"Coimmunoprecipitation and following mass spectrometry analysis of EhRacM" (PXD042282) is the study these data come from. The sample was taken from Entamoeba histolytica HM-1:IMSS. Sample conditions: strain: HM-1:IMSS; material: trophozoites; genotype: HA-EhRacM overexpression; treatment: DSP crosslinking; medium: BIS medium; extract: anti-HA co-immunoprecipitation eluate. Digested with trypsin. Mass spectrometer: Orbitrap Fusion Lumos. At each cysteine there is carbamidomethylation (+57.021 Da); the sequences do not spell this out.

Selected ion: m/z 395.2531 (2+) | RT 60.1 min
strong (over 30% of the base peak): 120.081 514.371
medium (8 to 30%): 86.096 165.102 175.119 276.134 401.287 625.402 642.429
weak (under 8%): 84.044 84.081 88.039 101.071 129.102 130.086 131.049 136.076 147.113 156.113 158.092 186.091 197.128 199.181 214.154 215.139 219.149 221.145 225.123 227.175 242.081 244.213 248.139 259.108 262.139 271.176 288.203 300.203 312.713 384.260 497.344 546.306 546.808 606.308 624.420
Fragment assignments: 175.119 (y1 +R); 288.203 (y2 +I); 401.287 (y3 +I); 514.371 (y4 +L); 642.429 (y6 +GA); 276.134 (b3 +FGA); 158.092 (y1-NH3); 271.176 (y2-NH3); 384.260 (y3-NH3); 497.344 (y4-NH3); 625.402 (y6-NH3); 248.139 (a3); 199.181 (int. LI-CO); 227.175 (int. LI); 86.096 (imm. L/I); 120.081 (imm. F)
Possible identities:
- FGALIIR (confidence 0.99)
Modified residues: none; Formula: C38H64N10O8; Calculated mass: 788.4909 Da; Matched intensity: 75%; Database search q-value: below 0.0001; Protein match: TATA-box-binding protein-like 1 (trf1, A7UFC2); Location: 73-79; Organism: Entamoeba histolytica; Precursor neutral mass: 788.492 Da; Order not fixed by the main ion series: G2-A3